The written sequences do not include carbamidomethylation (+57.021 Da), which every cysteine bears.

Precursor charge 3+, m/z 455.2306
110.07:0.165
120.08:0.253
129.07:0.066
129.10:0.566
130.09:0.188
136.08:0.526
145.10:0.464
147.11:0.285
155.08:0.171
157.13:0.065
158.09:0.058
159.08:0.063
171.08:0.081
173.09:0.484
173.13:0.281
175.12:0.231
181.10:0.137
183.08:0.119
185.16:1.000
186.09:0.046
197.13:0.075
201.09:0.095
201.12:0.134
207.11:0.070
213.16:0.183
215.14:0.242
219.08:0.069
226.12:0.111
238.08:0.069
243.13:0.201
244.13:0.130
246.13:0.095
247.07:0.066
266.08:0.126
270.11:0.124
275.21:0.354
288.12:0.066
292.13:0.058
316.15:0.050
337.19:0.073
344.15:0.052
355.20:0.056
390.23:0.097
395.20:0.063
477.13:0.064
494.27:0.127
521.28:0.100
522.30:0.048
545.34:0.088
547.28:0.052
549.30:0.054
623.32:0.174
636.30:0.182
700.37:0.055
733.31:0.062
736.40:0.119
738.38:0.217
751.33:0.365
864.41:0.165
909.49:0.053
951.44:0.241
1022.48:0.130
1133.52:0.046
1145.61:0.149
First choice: VIEASLDDMDKK
Reliability: 99%
Modified residues: none
Calculated monoisotopic mass: 1362.6701 Da
Intensity explained: 42%
Cleavages seen: 10 of 11
Organism: Spodoptera frugiperda
Precursor neutral mass: 1362.670 Da
Matched peaks: a2 (185.16), y1-H2O (129.10), y6 (751.33), y2 (275.21), y1 (147.11), y8 (951.44), y1-NH3 (130.09), b2 (213.16), y5 (636.30), y7 (864.41), y9 (1022.48), int. EAS-H2O (270.11), y4 (521.28), y3 (390.23), int. EAS (288.12), int. DDMD (477.13), y6-H2O (733.31), int. LDD (344.15), int. SLD (316.15), y10-H2O (1133.52)

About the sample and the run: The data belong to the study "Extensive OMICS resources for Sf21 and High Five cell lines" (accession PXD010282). Species in the dataset: Spodoptera frugiperda and Trichoplusia ni. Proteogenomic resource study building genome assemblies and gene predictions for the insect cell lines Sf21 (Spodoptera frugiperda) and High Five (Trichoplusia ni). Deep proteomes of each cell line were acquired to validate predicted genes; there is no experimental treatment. Sample details: strain: Sf21; material: cells; extract: tryptic peptides, high pH reversed-phase prefractionated; method: MaxQuant Andromeda peak list, HCD FTMS. Cleaved with trypsin. Multiply charged fragments may be listed at their singly charged m/z, since the data were charge-deconvoluted.